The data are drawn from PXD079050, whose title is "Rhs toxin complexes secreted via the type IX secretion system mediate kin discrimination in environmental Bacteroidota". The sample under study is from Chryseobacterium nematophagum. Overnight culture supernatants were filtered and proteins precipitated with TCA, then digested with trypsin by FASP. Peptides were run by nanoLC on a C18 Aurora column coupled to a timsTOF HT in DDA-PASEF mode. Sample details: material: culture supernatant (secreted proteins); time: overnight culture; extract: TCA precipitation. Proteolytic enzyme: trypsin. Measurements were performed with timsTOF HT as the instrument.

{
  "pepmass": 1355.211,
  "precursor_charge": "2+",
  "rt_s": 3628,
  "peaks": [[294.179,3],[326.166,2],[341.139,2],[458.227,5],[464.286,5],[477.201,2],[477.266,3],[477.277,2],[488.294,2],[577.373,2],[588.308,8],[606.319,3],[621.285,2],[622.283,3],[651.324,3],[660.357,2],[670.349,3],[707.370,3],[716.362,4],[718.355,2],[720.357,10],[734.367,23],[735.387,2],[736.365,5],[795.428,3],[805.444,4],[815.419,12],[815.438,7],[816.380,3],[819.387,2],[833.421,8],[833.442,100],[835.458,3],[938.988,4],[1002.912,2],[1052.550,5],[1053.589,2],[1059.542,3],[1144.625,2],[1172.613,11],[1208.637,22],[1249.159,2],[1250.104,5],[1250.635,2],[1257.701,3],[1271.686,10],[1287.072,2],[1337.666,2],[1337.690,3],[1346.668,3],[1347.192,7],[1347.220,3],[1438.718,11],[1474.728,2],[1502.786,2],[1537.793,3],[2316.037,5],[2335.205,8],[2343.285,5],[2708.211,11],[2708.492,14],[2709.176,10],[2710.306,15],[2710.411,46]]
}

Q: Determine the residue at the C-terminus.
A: Lysine [K].

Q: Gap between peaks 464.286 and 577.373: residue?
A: Measured gap 113.087 versus residue mass 113.084: a match to leucine or isoleucine (L/I).

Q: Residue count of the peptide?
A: The peptide has 24 residues.

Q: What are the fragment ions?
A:
294.179 → y2
464.286 → y4
577.373 → y5
1208.637 → y11
1337.666 → y12
1438.718 → y13
1537.793 → y14
938.988 → y17^2
1052.550 → y19^2
477.266 → b4
606.319 → b5
734.367 → b6
833.442 → b7
1059.542 → b9
1172.613 → b10
1271.686 → b11
588.308 → b5-H2O
716.362 → b6-H2O
815.438 → b7-H2O
805.444 → a7
1144.625 → a10
1346.668 → p-NH3^2
458.227 → int. TEQV

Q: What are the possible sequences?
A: VIYTEQVPEIVTEPNYDAALAVFK, confident